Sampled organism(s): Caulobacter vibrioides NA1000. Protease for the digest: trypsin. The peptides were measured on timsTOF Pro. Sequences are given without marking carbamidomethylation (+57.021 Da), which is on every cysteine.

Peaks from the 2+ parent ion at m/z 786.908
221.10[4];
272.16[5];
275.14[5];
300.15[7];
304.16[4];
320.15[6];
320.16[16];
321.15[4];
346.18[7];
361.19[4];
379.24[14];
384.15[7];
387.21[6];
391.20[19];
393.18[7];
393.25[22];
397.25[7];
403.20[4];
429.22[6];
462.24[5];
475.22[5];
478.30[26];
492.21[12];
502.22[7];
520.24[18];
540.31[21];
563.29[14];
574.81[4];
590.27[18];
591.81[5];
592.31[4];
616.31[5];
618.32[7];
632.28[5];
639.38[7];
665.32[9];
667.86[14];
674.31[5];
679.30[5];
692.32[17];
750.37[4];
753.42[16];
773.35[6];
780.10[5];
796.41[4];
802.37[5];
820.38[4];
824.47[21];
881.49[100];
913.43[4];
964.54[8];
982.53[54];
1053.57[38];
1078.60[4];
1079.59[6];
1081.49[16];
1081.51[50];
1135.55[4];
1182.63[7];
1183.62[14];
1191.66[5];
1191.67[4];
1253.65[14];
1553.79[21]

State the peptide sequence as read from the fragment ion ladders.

Taking the precursor at m/z 786.908 with its charge of 2+, we get a neutral mass of 1571.801 Da.

y ladder, read from the C-terminal end, beginning with water plus a proton (19.018):
y 393.25: +374.23 = unidentified residues
y 540.31: +147.06 = F
y 639.38: +99.07 = V
y 753.42: +114.04 = N
y 824.47: +71.05 = A
y 881.49: +57.02 = G
y 982.53: +101.04 = T
y 1053.57: +71.04 = A
y 1182.63: +129.06 = E
y 1253.65: +71.02 = A
Final y -> MH+: 319.16 = a mass that would fit R + Y

From the N-terminus, the b series, with one proton (1.007) as its origin:
b 320.16: +319.15 = a mass that would fit R + Y
b 391.20: +71.04 = A
b 520.24: +129.04 = E
b 692.32: +172.08 = a mass that would fit A + T
b 820.38: +128.06 = a mass that would fit Q, or A + G

What the steps support is [319.15]AEATGANVF[374.23]; they leave the rest open.

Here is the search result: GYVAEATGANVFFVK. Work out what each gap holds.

319.15 Da is GYV, whose residues add up to 319.153.
374.23 Da is FVK, whose residues add up to 374.232.
Its calculated mass is 1571.798 Da, and the precursor gives 1571.801.

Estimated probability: 99%
Fragment annotation: 393.25 -> y3 +FVK | 540.31 -> y4 +F | 639.38 -> y5 +V | 753.42 -> y6 +N | 824.47 -> y7 +A | 881.49 -> y8 +G | 982.53 -> y9 +T | 1053.57 -> y10 +A | 1182.63 -> y11 +E | 591.81 -> y11²⁺ | 1253.65 -> y12 +A | 320.16 -> b3 +GYV | 391.20 -> b4 +A | 520.24 -> b5 +E | 692.32 -> b7 +AT | 820.38 -> b9 +GA | 964.54 -> y9-H2O | 618.32 -> y12-H2O²⁺ | 667.86 -> y13-H2O²⁺ | 502.22 -> b5-H2O | 674.31 -> b7-H2O | 802.37 -> b9-H2O | 361.19 -> int(NVF)